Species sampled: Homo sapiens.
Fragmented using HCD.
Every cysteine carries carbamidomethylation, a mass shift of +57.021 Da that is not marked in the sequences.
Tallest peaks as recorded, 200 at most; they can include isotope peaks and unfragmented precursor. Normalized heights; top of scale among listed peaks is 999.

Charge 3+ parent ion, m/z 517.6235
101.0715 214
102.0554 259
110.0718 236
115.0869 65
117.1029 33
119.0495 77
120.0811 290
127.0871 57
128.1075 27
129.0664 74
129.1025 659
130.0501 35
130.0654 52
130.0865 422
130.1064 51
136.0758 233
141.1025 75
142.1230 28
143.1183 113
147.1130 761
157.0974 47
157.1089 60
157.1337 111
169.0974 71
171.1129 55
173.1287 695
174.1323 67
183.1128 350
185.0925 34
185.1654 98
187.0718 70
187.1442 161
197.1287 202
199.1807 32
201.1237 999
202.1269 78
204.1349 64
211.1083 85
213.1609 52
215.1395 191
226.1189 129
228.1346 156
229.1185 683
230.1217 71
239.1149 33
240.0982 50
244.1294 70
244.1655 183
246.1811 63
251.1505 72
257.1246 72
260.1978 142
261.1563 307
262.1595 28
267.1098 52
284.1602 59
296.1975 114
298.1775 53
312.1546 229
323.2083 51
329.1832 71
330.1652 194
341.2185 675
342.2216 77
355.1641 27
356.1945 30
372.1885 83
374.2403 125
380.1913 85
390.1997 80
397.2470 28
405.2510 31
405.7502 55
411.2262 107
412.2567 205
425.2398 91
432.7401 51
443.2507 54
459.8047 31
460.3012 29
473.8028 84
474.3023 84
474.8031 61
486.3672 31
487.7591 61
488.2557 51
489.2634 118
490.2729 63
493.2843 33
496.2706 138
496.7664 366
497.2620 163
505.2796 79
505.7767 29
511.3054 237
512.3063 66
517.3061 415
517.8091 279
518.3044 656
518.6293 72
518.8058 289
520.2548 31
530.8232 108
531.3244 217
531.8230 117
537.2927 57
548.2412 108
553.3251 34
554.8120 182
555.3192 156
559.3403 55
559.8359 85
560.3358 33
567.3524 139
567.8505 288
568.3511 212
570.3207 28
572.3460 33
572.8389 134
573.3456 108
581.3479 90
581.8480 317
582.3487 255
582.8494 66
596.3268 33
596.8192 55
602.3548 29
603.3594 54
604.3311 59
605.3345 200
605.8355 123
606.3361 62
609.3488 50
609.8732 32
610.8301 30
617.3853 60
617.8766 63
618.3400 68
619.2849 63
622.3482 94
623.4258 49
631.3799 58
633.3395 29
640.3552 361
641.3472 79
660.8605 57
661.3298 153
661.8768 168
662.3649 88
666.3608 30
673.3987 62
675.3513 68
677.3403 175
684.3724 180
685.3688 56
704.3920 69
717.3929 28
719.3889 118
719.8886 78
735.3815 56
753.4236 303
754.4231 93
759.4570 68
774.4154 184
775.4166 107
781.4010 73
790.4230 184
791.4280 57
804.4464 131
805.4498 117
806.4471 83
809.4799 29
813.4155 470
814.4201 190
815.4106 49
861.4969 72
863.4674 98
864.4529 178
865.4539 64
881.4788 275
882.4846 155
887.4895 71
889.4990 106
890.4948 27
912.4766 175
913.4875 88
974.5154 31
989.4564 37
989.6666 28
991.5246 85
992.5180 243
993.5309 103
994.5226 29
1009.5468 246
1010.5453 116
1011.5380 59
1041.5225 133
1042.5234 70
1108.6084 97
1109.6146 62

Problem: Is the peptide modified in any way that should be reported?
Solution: No, there is none to report.

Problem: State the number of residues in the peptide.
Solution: Peptide length = 13 residues.

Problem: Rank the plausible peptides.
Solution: LDLTVQQIEHLNK (0.99)

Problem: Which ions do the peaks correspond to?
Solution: 201.1237 = a2, 147.1130 = y1, 229.1185 = b2, 129.1025 = y1-18, 130.0865 = y1-17, 496.7664 = y8-17^2+, 261.1563 = y2, 753.4236 = y6, 881.4788 = y7, 102.0554 = immonium E, 1009.5468 = y8, 992.5180 = y8-17, 511.3054 = y4, 110.0718 = immonium H, 312.1546 = internal DLT-18, 101.0715 = immonium Q, 605.3345 = y10^2+, 330.1652 = internal DLT, 554.8120 = y9^2+, 864.4529 = y7-17, 661.8768 = y11^2+, 882.4846 = y7 isotope, 496.2706 = y8-18^2+, 374.2403 = y3, 605.8355 = y10^2+ isotope, 719.3889 = y12^2+, 1010.5453 = y8 isotope, 863.4674 = y7-18, 1108.6084 = y9, 754.4231 = y6 isotope, 425.2398 = b4-18, 211.1083 = b2-18, 380.1913 = internal IEH, 991.5246 = y8-18, 505.2796 = y8^2+, 719.8886 = y12^2+ isotope, 202.1269 = a2 isotope, 781.4010 = b7-17, 329.1832 = internal TVQ, 230.1217 = b2 isotope, 244.1294 = y2-17, 512.3063 = y4 isotope, 865.4539 = y7-17 isotope, 606.3361 = y10^2+ 2nd isotope, 1109.6146 = y9 isotope, 596.8192 = y10-17^2+, 443.2507 = b4, 596.3268 = y10-18^2+, 356.1945 = internal VQQ, 505.7767 = y8^2+ isotope, 262.1595 = y2 isotope

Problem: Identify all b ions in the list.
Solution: b2 and b4.

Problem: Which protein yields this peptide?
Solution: UTP--glucose-1-phosphate uridylyltransferase (UGP2, Q16851), residues 139 to 151.

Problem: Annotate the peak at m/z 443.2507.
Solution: The ion observed at m/z 443.2507 is b4. It represents the first 4 residues (LDLT), charge 1+.